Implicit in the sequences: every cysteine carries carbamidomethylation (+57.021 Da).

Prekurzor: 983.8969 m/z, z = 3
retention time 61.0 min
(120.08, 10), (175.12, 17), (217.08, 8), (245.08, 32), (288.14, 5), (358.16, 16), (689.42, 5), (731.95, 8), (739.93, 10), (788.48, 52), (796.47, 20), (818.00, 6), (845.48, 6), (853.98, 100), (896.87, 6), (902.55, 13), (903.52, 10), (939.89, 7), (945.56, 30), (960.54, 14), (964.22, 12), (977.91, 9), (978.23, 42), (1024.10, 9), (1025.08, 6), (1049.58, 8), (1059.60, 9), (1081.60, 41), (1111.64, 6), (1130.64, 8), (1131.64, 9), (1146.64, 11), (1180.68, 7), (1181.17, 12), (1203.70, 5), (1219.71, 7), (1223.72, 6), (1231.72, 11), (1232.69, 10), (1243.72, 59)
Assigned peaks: 175.12 = y1 | 217.08 = a2 | 245.08 = b2 | 288.14 = internal-TW | 358.16 = b3 | 689.42 = y5 | 739.93 = b13(2+) | 788.48 = y6 | 796.47 = b14(2+) | 853.98 = b15(2+) | 960.54 = y8 | 978.23 = precursor-NH3(3+) | 1059.60 = y9 | 1081.60 = b20(2+) | 1130.64 = y10 | 1131.64 = y10 M+1 | 1180.68 = b22(2+) | 1231.72 = y22-NH3(2+) | 1243.72 = y11
Rank 1: DEILGIANNRLIRIDLAVGDVVKTWR (prob. 99%)
Modifications: none; Chemical formula: C131H221N39O38; Calculated monoisotopic mass: 2948.6560 Da; Error: +4.4 ppm; Explained intensity: 70%; Bonds covered: 12 of 25; Source protein: Fermitin family homolog 3 (FERMT3, Q86UX7); Position in protein: 568-593; Protein's organism: Homo sapiens

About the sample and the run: Material from Homo sapiens was analysed. Enzymatic digestion was performed using trypsin. Acquired with HCD fragmentation.